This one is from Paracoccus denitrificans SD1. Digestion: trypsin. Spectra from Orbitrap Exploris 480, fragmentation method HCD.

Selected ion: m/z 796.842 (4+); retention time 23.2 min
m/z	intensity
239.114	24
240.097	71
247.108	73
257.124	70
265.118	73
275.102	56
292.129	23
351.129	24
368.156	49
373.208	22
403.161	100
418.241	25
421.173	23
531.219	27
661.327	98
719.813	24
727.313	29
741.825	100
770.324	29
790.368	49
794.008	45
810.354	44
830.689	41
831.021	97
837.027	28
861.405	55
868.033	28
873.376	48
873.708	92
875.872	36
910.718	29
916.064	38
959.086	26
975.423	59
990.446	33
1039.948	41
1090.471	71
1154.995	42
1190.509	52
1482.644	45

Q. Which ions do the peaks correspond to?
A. y14(2+) at 741.825, b3-H2O at 403.161, y7 at 661.327, a2 at 265.118, y20(2+) at 1090.471, int(QQ) at 257.124, y18(2+) at 975.423, b2-H2O at 275.102, y9 at 861.405, y22(2+) at 1190.509, y8 at 790.368, y22(3+) at 794.008, y14 at 1482.644, y15(2+) at 810.354, y21(2+) at 1154.995, y19(2+) at 1039.948, y16(2+) at 875.872, y10 at 990.446, y20(3+) at 727.313, y21(3+) at 770.324, b4-H2O at 531.219, y4 at 418.241, b3 at 421.173, int(YQ) at 292.129

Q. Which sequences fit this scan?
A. EYQQQQAETEAQMHPEHEEAEGGEVSGR
Confidence: 99%